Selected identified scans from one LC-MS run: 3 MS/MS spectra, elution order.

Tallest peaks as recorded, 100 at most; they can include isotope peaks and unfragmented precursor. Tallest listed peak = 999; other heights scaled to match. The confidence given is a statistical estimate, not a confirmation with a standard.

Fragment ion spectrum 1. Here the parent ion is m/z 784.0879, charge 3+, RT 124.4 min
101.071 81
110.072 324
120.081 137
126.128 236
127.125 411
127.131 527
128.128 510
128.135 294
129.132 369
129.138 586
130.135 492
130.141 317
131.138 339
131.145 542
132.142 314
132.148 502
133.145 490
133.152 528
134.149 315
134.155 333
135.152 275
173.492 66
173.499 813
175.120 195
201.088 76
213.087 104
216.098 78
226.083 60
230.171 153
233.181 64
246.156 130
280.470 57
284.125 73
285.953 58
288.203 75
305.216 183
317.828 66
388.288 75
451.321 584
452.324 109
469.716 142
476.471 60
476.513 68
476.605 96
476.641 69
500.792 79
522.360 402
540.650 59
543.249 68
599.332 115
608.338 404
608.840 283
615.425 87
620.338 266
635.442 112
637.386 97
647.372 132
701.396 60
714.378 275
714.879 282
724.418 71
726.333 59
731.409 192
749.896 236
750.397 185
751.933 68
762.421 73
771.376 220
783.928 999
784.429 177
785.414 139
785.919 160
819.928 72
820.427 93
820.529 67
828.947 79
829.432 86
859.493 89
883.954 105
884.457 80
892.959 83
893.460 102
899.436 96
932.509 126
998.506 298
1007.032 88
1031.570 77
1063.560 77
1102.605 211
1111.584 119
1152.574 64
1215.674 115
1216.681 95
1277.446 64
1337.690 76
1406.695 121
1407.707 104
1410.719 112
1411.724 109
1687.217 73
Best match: (tmtpro)-NVELN(deam)GVAHLVQPNQADAR
Est. probability: 95%
Modifications: a TMTpro tag on the N-terminus and deamidation on N5
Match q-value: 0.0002
Taxon: Mus musculus
Measured neutral mass: 2349.242 Da
Order not fixed by the main ion series: N1-E3, L4-G6, P13-D17
Labelled peaks:
101.071  imm Q
110.072  imm H
126.128  tag reporter
127.125  tag reporter
127.131  tag reporter
128.128  tag reporter
128.135  tag reporter
129.132  tag reporter
129.138  tag reporter
130.135  tag reporter
130.141  tag reporter
131.138  tag reporter
131.145  tag reporter
132.142  tag reporter
132.148  tag reporter
133.145  tag reporter
133.152  tag reporter
134.149  tag reporter
134.155  tag reporter
135.152  tag reporter
175.120  y1
246.156  y2
305.216  whole tag
543.249  y5-17
620.338  b9^2
647.372  b3
771.376  y7
899.436  y8
932.509  b6
998.506  y9
1031.570  b7
1102.605  b8
1111.584  y10

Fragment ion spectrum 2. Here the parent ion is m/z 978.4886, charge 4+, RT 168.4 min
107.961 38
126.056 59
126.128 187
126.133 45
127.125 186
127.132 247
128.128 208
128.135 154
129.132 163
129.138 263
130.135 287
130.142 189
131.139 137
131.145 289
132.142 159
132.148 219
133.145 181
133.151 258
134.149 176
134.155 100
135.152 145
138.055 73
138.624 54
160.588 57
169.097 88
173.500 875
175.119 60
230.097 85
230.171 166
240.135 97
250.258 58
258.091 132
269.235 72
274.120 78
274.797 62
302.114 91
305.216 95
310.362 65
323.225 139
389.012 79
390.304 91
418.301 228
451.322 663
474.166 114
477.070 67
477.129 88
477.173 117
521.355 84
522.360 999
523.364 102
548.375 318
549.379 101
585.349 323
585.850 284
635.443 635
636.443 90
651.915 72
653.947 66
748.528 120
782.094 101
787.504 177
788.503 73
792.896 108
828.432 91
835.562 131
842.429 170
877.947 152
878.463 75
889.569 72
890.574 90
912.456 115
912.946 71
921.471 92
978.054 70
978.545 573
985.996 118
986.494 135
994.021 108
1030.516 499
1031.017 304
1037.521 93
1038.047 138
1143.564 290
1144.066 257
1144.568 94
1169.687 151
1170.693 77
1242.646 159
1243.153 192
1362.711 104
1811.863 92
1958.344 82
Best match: (tmtpro)-TNDGGLAAGSPAMHVASFAPEPC(cam)TDNSDSLIAK(tmtpro) picked at isotope +1
Est. probability: 85%
Modifications: a TMTpro tag on the N-terminus, carbamidomethylation on C23 and a TMTpro tag on K33
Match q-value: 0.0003
Taxon: Mus musculus
Measured neutral mass: 3909.925 Da (M+1 peak)
Order not fixed by the main ion series: T1-H14, F18-A19, P20-E21, P22-D28
Labelled peaks:
126.128  tag reporter
126.133  tag reporter
127.125  tag reporter
127.132  tag reporter
128.128  tag reporter
128.135  tag reporter
129.132  tag reporter
129.138  tag reporter
130.135  tag reporter
130.142  tag reporter
131.139  tag reporter
131.145  tag reporter
132.142  tag reporter
132.148  tag reporter
133.145  tag reporter
133.151  tag reporter
134.149  tag reporter
134.155  tag reporter
135.152  tag reporter
169.097  internal PA
230.097  internal PC(cam)-28
258.091  internal PC(cam)
305.216  whole tag
451.322  y1
474.166  internal PC(cam)TD
522.360  y2
523.364  y2 M+1
635.443  y3
636.443  y3 M+1
748.528  y4
792.896  b14^2
835.562  y5
842.429  b15^2
877.947  b16^2
912.456  b17-18^2
912.946  b17-17^2
921.471  b17^2
985.996  b18-18^2
986.494  b18-18^2 M+1
1030.516  b19^2
1031.017  b19^2 M+1
1143.564  b21^2
1144.066  b21^2 M+1
1144.568  b21^2 M+2

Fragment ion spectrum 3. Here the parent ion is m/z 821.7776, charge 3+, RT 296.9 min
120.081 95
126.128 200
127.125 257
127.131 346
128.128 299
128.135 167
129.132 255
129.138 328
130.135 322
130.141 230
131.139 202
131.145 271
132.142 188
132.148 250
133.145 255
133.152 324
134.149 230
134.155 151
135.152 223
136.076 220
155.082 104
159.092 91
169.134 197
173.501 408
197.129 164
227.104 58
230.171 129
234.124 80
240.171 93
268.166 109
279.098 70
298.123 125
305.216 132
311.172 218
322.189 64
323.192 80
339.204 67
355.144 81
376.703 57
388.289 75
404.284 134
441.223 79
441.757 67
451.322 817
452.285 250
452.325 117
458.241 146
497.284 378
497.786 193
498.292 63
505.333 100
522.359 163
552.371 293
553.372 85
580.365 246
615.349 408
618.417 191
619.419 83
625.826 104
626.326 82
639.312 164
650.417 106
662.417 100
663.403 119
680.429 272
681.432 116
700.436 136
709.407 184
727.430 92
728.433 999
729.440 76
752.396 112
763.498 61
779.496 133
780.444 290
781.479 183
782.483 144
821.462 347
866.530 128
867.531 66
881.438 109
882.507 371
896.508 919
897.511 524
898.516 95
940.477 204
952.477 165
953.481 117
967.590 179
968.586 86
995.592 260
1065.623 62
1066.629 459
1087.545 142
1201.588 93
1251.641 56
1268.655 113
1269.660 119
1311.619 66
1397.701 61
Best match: (tmtpro)-FYLPGLAPVNFC(cam)AEEK(tmtpro)
Est. probability: 99%
Modifications: a TMTpro tag on the N-terminus, carbamidomethylation on C12 and a TMTpro tag on K16
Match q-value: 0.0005
Taxon: Mus musculus
Measured neutral mass: 2462.311 Da
Cleavage: one end was not made by the enzyme
Order not fixed by the main ion series: P4-G5, P8-V9
Labelled peaks:
120.081  imm F
126.128  tag reporter
127.125  tag reporter
127.131  tag reporter
128.128  tag reporter
128.135  tag reporter
129.132  tag reporter
129.138  tag reporter
130.135  tag reporter
130.141  tag reporter
131.139  tag reporter
131.145  tag reporter
132.142  tag reporter
132.148  tag reporter
133.145  tag reporter
133.152  tag reporter
134.149  tag reporter
134.155  tag reporter
135.152  tag reporter
136.076  imm Y
268.166  internal LPG
305.216  whole tag
311.172  internal PVN
339.204  internal PGLA
451.322  y1
452.285  b1
452.325  y1 M+1
458.241  internal PVNF
580.365  y2
615.349  b2
700.436  a3
709.407  y3
728.433  b3
729.440  b3 M+1
780.444  y4
882.507  b5
940.477  y5
967.590  a6
968.586  a6 M+1
995.592  b6
1066.629  b7
1087.545  y6
1201.588  y7
1397.701  y9

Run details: The biological source of the sample is Mus musculus. Cells lysed in 2% SDS/TCEP buffer with protease and phosphatase inhibitors, boiled, clarified; protein digested and analysed by LC-MS/MS on an Orbitrap Fusion, likely isobaric-labelled multiplexes with peptide fractions. Proteins were subjected to digestion with trypsin. Spectra were recorded on Orbitrap Fusion using HCD fragmentation.